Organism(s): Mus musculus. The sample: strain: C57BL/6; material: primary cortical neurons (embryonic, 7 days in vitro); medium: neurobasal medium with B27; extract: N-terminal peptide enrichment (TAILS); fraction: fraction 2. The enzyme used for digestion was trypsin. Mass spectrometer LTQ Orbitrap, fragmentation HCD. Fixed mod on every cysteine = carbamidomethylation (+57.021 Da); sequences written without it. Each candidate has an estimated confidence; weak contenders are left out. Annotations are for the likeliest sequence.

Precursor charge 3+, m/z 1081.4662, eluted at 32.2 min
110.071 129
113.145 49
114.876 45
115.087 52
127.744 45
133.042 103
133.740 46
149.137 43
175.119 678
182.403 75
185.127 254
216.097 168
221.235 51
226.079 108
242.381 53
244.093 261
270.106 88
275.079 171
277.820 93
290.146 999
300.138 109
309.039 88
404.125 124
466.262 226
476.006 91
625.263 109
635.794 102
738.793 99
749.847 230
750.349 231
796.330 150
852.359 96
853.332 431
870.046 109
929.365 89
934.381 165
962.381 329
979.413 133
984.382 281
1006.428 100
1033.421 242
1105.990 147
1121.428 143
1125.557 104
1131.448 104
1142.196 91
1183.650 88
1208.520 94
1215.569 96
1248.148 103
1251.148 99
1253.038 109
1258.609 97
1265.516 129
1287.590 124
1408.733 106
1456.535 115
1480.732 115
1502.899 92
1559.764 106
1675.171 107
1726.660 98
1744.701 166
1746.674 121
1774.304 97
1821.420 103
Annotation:
110.071 Imm-H
133.042 Imm-C(cam)
175.119 y1
216.097 a2
226.079 b2-H2O
244.093 b2
270.106 internal-PDG
275.079 internal-CN
290.146 y2
404.125 b3
466.262 internal-PK(me2)PD
625.263 y5
738.793 y15++
749.847 b12++
750.349 b12++ isotope
796.330 y7
853.332 y8
934.381 a7
962.381 b7
984.382 y9
1033.421 b8
1121.428 y10
1265.516 y12
1744.701 y19
Putative peptide: NECNQCK(me2)APK(me2)PDGPGGGPGGSHMGGNYGDDR
Certainty: 0.40